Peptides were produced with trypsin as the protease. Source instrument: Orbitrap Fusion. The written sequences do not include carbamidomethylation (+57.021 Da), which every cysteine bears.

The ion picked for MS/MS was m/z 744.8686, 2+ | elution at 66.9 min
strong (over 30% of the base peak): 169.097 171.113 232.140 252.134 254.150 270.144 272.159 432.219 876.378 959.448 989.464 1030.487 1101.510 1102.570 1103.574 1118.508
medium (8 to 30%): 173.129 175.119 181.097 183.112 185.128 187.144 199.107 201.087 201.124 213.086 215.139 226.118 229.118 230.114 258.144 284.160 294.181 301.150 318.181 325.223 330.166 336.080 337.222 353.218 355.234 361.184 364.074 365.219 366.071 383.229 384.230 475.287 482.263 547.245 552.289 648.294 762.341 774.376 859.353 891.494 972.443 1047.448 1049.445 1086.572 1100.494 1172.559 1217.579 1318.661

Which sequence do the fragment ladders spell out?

The precursor is at m/z 744.8686, its charge is 2+, and its neutral mass is 1487.723 Da.

y series, C-terminal end first, starting from the mass of water plus a proton (19.018):
y1 175.119: +156.101 = R
y2 232.140: +57.021 = G
y3 361.184: +129.044 = E
y4 432.219: +71.035 = A
y5 547.245: +115.026 = D
y6 648.294: +101.049 = T
y7 762.341: +114.047 = N
y8 876.378: +114.037 = N
y9 989.464: +113.086 = L/I
y10 1118.508: +129.044 = E
y11 1217.579: +99.071 = V
Difference between MH+ and the last y ion: 271.15 = an unread stretch

Here is the b series, read from the N-terminus and starting from a proton (1.007):
b2 171.113: +170.106 = a gap that could be A + V, or G + L/I
b3 272.159: +101.046 = T

Together the steps give <gap 170.106>TVELNNTDAEGR, with each open stretch written as its mass. Read L as L or I.

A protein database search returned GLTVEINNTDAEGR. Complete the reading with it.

GL accounts for the 170.106 gap (calc. 170.106).
Calculated mass 1487.722 Da; observed 1487.723 Da.

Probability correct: 99%
Peak assignments: b2 (171.11), internal TV-CO (173.13), y1 (175.12), internal TV-H2O (183.11), internal LT-CO (187.14), internal AE (201.09), internal TV (201.12), internal LT (215.14), internal VE (229.12), y2 (232.14), b3-H2O (254.15), b3 (272.16), internal TVE (330.17), b4-H2O (353.22), y3 (361.18), y4 (432.22), b5-H2O (482.26), y5 (547.25), y6 (648.29), y7 (762.34), y8-NH3 (859.35), y8 (876.38), y9-NH3 (972.44), y9 (989.46), y10-H2O (1100.49), y10 (1118.51), y11 (1217.58)